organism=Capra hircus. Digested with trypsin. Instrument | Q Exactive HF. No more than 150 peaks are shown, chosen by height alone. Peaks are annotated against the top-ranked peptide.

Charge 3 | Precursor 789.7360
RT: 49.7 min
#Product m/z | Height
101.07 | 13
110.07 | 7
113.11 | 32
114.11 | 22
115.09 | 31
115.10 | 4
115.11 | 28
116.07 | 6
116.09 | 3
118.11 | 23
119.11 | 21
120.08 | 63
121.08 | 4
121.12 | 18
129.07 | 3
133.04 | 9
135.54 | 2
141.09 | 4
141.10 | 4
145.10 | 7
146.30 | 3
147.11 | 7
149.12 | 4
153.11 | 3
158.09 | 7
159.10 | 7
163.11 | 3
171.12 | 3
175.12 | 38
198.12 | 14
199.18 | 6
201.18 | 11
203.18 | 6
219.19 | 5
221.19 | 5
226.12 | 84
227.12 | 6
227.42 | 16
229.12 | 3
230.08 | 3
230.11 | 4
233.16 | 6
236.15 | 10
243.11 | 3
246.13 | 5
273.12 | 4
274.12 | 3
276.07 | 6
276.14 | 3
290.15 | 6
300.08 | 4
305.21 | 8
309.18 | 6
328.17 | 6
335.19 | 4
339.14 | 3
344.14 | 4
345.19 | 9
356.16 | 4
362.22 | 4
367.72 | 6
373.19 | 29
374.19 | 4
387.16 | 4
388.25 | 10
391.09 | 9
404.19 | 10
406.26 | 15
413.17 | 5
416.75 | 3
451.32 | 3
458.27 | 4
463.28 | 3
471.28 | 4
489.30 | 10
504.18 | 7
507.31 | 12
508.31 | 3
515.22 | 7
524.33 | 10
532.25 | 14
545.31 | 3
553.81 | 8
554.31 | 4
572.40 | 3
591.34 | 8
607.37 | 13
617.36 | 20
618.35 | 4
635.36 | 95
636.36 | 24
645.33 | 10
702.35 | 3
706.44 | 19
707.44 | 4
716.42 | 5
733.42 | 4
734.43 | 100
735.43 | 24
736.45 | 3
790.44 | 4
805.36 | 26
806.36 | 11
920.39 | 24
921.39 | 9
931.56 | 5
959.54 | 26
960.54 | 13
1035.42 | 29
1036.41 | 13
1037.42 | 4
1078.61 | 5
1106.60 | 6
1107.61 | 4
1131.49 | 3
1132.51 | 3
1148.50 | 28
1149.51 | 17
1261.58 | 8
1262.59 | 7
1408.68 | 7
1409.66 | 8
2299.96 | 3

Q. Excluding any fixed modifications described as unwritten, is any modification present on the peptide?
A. Yes; an iTRAQ 8-plex tag on the N-terminus and carbamidomethylation on C12.

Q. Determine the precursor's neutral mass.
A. By the relation M = (m/z − 1.00728) × 3, M is 2366.186 Da.

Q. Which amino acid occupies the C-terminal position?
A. Arginine, written R.

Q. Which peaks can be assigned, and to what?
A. 175.12 y1, 290.15 y2, 404.19 y3, 532.25 y4, 645.33 y5, 805.36 y6, 920.39 y7, 1035.42 y8, 1148.50 y9, 1261.58 y10, 406.26 b1, 507.31 b2, 635.36 b3, 734.43 b4, 959.54 b6, 1106.60 b7, 158.09 y1-NH3, 273.12 y2-NH3, 387.16 y3-NH3, 515.22 y4-NH3, 489.30 b2-H2O, 617.36 b3-H2O, 618.35 b3-NH3, 716.42 b4-H2O, 607.37 a3, 706.44 a4, 931.56 a6, 198.12 PQ-CO internal, 226.12 PQ internal, 229.12 LD internal, 230.08 ND internal, 230.11 TQ internal, 243.11 QN internal, 246.13 C[+57.0215]I-CO internal, 274.12 C[+57.0215]I internal, 276.07 DC[+57.0215] internal, 276.14 QF internal, 344.14 LDD internal, 373.19 PQF internal, 391.09 DDC[+57.0215] internal, 504.18 LDDC[+57.0215] internal, 101.07 Imm-Q, 133.04 Imm-C(cam), 113.11 tag reporter, 114.11 tag reporter, 115.11 tag reporter, 118.11 tag reporter, 119.11 tag reporter, 121.12 tag reporter, 227.12 PQ internal isotope, 374.19 PQF internal isotope, 508.31 b2 isotope, 636.36 b3 isotope, 707.44 a4 isotope, 735.43 b4 isotope, 806.36 y6 isotope, 921.39 y7 isotope, 960.54 b6 isotope, 1107.61 b7 isotope, 1149.51 y9 isotope, 1262.59 y10 isotope

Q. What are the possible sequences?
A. [+304.2054]-TTQVPQFILDDC[+57.0215]IQNDR
Conf.: 0.99

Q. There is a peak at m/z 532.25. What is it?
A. That's y4 at m/z 532.25, in other words the last 4 residues (QNDR), charge 1+.

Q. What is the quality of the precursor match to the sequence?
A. The calculated m/z equals 789.7354; accordingly, the error equals +0.8 ppm.